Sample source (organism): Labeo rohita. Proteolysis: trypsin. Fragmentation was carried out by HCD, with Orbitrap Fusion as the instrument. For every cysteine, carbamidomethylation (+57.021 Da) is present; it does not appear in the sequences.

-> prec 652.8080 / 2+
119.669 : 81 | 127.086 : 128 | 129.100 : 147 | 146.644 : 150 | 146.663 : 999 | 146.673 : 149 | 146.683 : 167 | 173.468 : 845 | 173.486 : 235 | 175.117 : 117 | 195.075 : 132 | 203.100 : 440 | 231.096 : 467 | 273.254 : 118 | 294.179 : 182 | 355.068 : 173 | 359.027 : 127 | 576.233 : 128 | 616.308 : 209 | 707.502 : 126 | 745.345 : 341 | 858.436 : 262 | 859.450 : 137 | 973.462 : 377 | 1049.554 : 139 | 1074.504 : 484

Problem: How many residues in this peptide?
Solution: 12 amino acid residues.

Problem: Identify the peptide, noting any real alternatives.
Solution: TETDLENQAAGR
Confidence in the match: confident
Other contenders: -

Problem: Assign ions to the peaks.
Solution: 175.117 y1; 616.308 y6; 745.345 y7; 858.436 y8; 973.462 y9; 1074.504 y10; 231.096 b2; 203.100 a2

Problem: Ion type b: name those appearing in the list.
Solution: b2.

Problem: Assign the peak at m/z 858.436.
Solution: The peak at m/z 858.436 comes from y8, that is, the last 8 residues (LENQAAGR), charge 1+.

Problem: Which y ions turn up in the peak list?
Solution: y1, y6, y7, y8, y9 and y10.